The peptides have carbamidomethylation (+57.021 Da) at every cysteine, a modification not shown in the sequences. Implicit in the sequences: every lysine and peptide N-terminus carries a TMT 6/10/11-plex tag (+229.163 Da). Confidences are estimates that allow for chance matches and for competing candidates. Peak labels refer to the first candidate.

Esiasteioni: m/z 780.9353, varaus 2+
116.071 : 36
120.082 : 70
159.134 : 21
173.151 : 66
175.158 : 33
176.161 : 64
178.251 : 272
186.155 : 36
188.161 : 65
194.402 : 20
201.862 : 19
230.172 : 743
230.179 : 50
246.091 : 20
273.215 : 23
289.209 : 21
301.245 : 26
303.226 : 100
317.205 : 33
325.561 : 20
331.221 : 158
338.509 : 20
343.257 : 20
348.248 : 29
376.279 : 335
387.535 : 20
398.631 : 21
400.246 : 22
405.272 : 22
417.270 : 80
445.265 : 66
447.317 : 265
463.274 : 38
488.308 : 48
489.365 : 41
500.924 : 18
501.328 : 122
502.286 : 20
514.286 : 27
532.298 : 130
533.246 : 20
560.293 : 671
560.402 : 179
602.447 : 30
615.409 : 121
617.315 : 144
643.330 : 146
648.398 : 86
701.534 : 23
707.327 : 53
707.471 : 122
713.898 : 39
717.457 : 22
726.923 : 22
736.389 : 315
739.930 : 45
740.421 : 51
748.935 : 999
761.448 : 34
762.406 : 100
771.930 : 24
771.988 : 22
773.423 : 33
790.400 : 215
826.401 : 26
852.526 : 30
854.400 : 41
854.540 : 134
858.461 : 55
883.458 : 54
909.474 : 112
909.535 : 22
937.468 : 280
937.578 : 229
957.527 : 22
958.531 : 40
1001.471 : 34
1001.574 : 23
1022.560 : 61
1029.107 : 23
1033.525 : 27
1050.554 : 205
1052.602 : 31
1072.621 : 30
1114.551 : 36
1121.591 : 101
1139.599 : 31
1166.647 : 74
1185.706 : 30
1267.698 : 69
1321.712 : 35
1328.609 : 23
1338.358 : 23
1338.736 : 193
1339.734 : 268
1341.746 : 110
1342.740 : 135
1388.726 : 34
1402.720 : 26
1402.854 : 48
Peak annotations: 748.935 = prec-CH4SO^2 | 230.172 = whole tag | 560.293 = b3 | 376.279 = y1 | 937.468 = b6-CH4SO | 447.317 = y2 | 937.578 = y6-CH4SO | 790.400 = b5-CH4SO | 1050.554 = b7-CH4SO | 560.402 = y3 | 331.221 = b1 | 643.330 = b4-CH4SO | 854.540 = y5 | 532.298 = a3 | 707.471 = y4 | 1121.591 = b8-CH4SO | 303.226 = a1 | 417.270 = a2 | 1166.647 = y8-CH4SO | 120.082 = immonium F | 445.265 = b2 | 707.327 = b4 | 854.400 = b5 | 1114.551 = b7 | 1001.471 = b6 | 1052.602 = y7-CH4SO | 826.401 = a5 | 771.930 = prec-H2O^2 | 1001.574 = y6
Best match: TNDM[+15.9949]FFLAK
Confidence in the match: 99%
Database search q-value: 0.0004
Protein: Methyltransferase type 11 (Dhaf_0981, B8FYF4)
Location: 201-209
Species: Desulfitobacterium hafniense
Probable co-eluting peptide: SANDIQVILK/2 at m/z 779.99, with 489.365 = y2 | 502.286 = b3 | 602.447 = y3 | 617.315 = b4 | 858.461 = b6 | 957.527 = b7

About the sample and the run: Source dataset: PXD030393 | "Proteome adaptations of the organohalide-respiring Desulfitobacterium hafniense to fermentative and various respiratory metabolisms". Organism of origin: Desulfitobacterium hafniense DCB-2. Peptides were produced with trypsin as the protease. Note that the data were acquired on Orbitrap Fusion Lumos with HCD fragmentation.